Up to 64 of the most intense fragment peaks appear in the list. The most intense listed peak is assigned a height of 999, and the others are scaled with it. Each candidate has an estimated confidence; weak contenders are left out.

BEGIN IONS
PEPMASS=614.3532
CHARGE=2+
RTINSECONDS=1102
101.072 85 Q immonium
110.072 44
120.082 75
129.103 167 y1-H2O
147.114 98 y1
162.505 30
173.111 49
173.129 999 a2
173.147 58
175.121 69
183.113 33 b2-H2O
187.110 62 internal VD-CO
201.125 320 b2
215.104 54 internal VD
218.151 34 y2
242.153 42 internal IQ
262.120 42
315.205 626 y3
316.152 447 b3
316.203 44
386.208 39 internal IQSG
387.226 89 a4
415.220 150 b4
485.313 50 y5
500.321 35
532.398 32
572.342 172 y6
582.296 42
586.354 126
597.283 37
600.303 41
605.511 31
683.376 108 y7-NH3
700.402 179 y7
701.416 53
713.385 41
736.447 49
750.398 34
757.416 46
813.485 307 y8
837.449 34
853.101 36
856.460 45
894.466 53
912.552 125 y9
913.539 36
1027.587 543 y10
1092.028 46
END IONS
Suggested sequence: TVDVIQSGIPAK (prob. 99%)
Chemical formula: C54H94N14O18
Explained intensity: 79%
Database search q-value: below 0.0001
Residues whose order the peaks leave open: T1-V2, G8-I9

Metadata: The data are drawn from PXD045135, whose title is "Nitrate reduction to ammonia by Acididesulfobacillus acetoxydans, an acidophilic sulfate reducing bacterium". Species sampled: Acididesulfobacillus acetoxydans. Conditions of this sample: strain: DSM 29876; material: cells; medium: anoxic basal medium with glycerol and yeast extract; time: mid-exponential phase; treatment: nitrate as electron acceptor (20 mM nitrate). Digestion enzyme: trypsin. Acquired on Orbitrap Exploris 480 with HCD.